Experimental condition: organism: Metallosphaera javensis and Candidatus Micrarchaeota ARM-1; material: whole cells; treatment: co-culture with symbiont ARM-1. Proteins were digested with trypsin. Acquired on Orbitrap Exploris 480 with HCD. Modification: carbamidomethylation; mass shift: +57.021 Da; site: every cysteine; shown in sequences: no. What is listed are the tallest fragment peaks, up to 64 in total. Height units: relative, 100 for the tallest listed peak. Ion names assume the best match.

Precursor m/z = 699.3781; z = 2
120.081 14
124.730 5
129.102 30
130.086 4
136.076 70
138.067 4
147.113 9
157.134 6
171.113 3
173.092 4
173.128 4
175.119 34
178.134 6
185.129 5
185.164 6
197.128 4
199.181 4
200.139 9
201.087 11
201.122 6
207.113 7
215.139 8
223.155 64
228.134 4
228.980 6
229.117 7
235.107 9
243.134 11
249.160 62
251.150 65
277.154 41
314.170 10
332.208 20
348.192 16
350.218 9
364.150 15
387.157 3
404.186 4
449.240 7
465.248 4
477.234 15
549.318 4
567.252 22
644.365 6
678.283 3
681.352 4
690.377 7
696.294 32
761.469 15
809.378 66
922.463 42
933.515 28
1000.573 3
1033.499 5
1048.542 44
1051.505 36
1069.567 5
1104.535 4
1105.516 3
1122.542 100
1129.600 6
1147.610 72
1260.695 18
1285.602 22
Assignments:
  1147.610 y10
  251.150 b2
  223.155 a2
  1048.542 y9
  175.119 y1
  933.515 y8
  332.208 b3-H2O
  1260.695 y11
  761.469 y6
  120.081 immonium F
  350.218 b3
  690.377 precursor-H2O 2+
  1129.600 y10-H2O
  465.248 b4
  549.318 y4
Top candidate: HLVDGDIVIFNR
Conf.: 99%
Calculated monoisotopic mass: 1396.7463 Da; Precursor error: -3.3 ppm; Bond coverage: 7 of 11; Observed mass: 1396.742 Da; Residues the ladder does not order: G5-D6, I7-V8, I9-N11